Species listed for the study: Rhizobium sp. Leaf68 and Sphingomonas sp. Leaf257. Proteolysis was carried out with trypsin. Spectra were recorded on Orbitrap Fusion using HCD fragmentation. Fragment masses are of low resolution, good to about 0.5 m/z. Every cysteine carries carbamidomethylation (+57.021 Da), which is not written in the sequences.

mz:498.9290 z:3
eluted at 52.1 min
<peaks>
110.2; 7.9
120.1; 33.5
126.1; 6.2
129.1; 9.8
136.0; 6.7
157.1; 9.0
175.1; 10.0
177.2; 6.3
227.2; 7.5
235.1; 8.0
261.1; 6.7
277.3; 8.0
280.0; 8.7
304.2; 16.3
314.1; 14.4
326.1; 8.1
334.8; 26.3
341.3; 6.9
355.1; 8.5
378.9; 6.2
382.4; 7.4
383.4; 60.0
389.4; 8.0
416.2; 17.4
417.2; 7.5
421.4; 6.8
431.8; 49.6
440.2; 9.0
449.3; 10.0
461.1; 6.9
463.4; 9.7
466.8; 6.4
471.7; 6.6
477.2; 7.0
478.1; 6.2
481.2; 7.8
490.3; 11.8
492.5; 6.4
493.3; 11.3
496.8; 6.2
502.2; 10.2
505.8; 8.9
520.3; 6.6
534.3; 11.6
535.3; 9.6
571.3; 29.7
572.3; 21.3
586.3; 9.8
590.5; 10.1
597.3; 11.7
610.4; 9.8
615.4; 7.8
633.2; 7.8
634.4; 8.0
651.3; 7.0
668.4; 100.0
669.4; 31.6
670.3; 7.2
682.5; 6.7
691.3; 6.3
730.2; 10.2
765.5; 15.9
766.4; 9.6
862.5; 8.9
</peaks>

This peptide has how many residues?
The peptide has 15 residues.

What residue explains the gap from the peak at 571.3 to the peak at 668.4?
The residue matching the gap of 97.1 is proline (P), residue mass 97.1.

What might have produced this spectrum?
* VGFISEPPPGGNPRA: very high

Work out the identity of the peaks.
y7: 668.4
y8^2: 383.4
y9^2: 431.8
imm(F): 120.1
y7 isotope: 669.4
y6: 571.3
y7^2: 334.8
b3: 304.2
y8: 765.5
p-18^3: 493.3
a2: 129.1
y8 isotope: 766.4
y4-17: 440.2
b2: 157.1
y9: 862.5
b6-18: 615.4
b6: 633.2
y7-17: 651.3

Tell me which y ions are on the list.
y6, y7, y8 and y9.

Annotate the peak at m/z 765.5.
m/z 765.5, ion y8, the last 8 residues (PPGGNPRA), charge 1+.